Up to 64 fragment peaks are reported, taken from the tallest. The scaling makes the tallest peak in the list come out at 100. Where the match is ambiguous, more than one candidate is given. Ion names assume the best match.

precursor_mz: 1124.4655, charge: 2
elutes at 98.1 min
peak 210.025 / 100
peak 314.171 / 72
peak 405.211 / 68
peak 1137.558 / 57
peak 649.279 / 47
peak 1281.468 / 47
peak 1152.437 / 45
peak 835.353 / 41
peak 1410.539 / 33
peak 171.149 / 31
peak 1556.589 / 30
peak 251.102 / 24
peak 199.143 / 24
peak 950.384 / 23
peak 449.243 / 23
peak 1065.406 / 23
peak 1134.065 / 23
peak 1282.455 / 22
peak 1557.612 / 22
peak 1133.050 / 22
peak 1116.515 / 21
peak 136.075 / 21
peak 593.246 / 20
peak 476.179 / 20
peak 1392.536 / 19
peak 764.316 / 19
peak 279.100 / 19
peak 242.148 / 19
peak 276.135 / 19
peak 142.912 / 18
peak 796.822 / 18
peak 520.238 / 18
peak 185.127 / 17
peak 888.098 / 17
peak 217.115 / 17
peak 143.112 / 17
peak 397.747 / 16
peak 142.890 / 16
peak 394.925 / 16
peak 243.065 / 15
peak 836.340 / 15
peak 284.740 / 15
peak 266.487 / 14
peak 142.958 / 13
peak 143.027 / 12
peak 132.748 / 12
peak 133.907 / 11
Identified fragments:
185.127 → y1 +R[Label:13C(6)15N(4)]
242.148 → y2 +G
405.211 → y3 +Y
520.238 → y4 +D
649.279 → y5 +E
764.316 → y6 +D
835.353 → y7 +A
950.384 → y8 +D
1065.406 → y9 +D
1152.437 → y10 +S
1281.468 → y11 +E
1556.589 → y13 +FQ
199.143 → b2 +VV
314.171 → b3 +D
171.149 → a2
251.102 → internal YS
276.135 → internal QF
136.075 → Imm-Y
Best match: VVDYSQFQESDDADEDYGR[Label:13C(6)15N(4)]
Certainty: very high, 99%
Precursor error: +2.2 ppm | Explained intensity: 48% | Cleavages seen: 14 of 18 | Protein match: Nuclear ubiquitous casein and cyclin-dependent kinase substrate 1 (NUCKS1, Q9H1E3) | Order taken from the database: Y4-Q6, F7-Q8

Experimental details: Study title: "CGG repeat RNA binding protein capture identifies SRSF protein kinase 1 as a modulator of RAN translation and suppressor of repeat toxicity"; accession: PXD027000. Origin (species): Homo sapiens. The study captures proteins bound to CGG repeat RNA inside cells to find regulators of repeat-associated non-AUG (RAN) translation in FXTAS. HEK293T cells were SILAC-labelled, with light cells expressing a PP7-tagged AUG-nLuc control RNA, medium cells a CGG100 repeat RNA and heavy cells a GGGGCC70 repeat RNA. Tagged RNAs were pulled down via FLAG-tagged PP7 coat protein under basal conditions or after thapsigargin-induced stress, in two independent experiments. Experimental condition: strain: HEK293T; material: cells; extract: FLAG pull-down of PP7-tagged RNA. Proteolysis was carried out with trypsin. Fragmentation by HCD; spectra measured on Orbitrap Fusion.